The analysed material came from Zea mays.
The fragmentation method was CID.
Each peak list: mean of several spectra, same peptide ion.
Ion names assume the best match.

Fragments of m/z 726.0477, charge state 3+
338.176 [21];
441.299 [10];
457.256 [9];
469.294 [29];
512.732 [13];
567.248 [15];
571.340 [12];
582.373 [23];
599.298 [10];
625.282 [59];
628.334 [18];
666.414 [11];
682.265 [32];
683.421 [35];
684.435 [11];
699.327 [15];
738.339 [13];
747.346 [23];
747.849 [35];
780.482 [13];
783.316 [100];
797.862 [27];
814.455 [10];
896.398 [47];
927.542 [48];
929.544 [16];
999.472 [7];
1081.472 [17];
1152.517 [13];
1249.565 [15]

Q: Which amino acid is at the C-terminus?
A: R = arginine.

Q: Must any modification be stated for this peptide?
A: No, nothing to report.

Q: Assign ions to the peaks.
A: {"338.18": "y2", "441.30": "a4", "457.26": "internal LEIT", "469.29": "b4", "512.73": "y8²⁺", "567.25": "y4", "582.37": "b5", "625.28": "y11²⁺", "682.27": "y5", "683.42": "b6", "684.44": "b6 M+1", "738.34": "y13-H2O²⁺", "747.35": "y13²⁺", "747.85": "y13²⁺ M+1", "780.48": "b7", "783.32": "y6", "797.86": "y14²⁺", "896.40": "y7", "927.54": "b8", "1081.47": "y9", "1152.52": "y10", "1249.57": "y11"}

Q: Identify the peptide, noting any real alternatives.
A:
* LLLEITPFPAGQLTDNDYR (prob. 0.99)

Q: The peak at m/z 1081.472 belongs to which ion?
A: m/z 1081.472 = y9; the last 9 residues (GQLTDNDYR), charge 1+.